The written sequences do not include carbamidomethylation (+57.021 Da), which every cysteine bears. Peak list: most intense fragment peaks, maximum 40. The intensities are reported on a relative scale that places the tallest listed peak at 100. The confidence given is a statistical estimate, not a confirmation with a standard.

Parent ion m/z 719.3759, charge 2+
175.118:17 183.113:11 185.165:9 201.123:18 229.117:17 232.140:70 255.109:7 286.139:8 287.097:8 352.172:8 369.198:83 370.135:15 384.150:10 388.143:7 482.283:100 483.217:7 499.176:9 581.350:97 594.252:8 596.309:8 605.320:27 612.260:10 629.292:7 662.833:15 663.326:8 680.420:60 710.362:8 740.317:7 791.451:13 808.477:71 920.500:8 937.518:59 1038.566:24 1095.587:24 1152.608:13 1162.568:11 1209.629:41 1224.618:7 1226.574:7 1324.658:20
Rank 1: LDGGGTEQVVLHGR (confident)
Calculated mass: 1436.7372 Da; Error: +0.0 ppm; Intensity explained: 88%; Cleavages seen: 13 of 13; Source protein: Tol-Pal system beta propeller repeat protein TolB (tolB, A0AAI8MJC0); Protein's organism: Helicobacter cinaedi; Precursor neutral mass: 1436.737 Da
Peak assignments: 175.118: y1, 201.123: a2, 229.117: b2, 232.140: y2, 286.139: b3, 287.097: internal DGGG, 352.172: y3-NH3, 369.198: y3, 482.283: y4, 483.217: b6-H2O, 581.350: y5, 596.309: y12-H2O 2+, 605.320: y12 2+, 612.260: b7-H2O, 662.833: y13 2+, 680.420: y6, 710.362: p-H2O 2+, 740.317: b8-H2O, 791.451: y7-NH3, 808.477: y7, 920.500: y8-NH3, 937.518: y8, 1038.566: y9, 1095.587: y10, 1152.608: y11, 1209.629: y12, 1324.658: y13

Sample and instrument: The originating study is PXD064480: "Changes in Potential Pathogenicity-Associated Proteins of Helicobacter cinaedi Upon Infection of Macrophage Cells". The sample comes from Helicobacter cinaedi CCUG 18818 = ATCC BAA-847. Sample conditions: strain: ATCC BAA-847. Proteolytic enzyme: trypsin. The instrument was Q Exactive HF.